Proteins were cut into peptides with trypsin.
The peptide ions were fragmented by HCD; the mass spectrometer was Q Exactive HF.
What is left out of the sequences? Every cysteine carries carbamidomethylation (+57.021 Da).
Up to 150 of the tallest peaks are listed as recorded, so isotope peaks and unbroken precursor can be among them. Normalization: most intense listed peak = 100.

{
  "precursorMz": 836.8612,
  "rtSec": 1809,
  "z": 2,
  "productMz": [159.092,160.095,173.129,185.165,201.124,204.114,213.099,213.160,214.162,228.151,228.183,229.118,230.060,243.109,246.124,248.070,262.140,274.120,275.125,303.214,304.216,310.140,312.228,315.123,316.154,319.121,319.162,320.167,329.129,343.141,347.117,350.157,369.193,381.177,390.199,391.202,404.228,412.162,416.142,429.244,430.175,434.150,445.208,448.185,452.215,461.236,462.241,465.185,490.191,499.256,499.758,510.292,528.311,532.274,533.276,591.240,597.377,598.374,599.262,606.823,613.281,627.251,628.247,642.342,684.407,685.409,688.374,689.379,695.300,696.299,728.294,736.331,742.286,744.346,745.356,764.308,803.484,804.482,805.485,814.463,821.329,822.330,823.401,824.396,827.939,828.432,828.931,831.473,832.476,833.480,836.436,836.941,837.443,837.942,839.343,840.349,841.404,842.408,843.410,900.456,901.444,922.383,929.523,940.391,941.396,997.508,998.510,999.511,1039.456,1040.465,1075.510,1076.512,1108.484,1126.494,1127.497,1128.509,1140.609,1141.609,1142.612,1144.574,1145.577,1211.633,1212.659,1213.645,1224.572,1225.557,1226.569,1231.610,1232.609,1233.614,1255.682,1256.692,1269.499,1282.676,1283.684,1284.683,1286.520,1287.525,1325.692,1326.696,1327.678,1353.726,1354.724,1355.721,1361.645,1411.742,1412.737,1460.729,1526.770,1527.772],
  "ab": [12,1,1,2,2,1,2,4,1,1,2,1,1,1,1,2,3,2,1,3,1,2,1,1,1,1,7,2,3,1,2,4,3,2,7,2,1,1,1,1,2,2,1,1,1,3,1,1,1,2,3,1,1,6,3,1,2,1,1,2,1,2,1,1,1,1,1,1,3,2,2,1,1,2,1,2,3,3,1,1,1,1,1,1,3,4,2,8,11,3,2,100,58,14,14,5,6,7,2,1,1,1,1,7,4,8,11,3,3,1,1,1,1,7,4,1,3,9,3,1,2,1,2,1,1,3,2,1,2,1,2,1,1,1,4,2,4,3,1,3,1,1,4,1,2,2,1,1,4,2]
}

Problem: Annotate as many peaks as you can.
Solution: 159.092 immonium W; 160.095 immonium W isotope; 173.129 a2; 201.124 b2; 213.099 y2; 350.157 y3; 369.193 b3-18; 434.150 internal-SWC; 448.185 internal-CSVT; 465.185 y4; 490.191 internal-PNYD; 627.251 internal-PNYDH; 628.247 y5; 728.294 y12-17^2; 742.286 y6; 764.308 internal-PNYDHH; 821.329 y7-18; 822.330 y7-18 isotope; 839.343 y7; 840.349 y7 isotope; 922.383 y8-18; 940.391 y8; 941.396 y8 isotope; 1039.456 y9; 1040.465 y9 isotope; 1108.484 y10-18; 1126.494 y10; 1127.497 y10 isotope; 1128.509 y10 2nd isotope; 1269.499 y11-17; 1286.520 y11; 1287.525 y11 isotope

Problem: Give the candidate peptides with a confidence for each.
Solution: ISWCSVTPNYDHHG
Conf.: almost certain, 99%
Alternatives: -

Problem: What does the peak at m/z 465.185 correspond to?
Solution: Ion y4 is the peak at m/z 465.185: the last 4 residues (DHHG), charge 1+.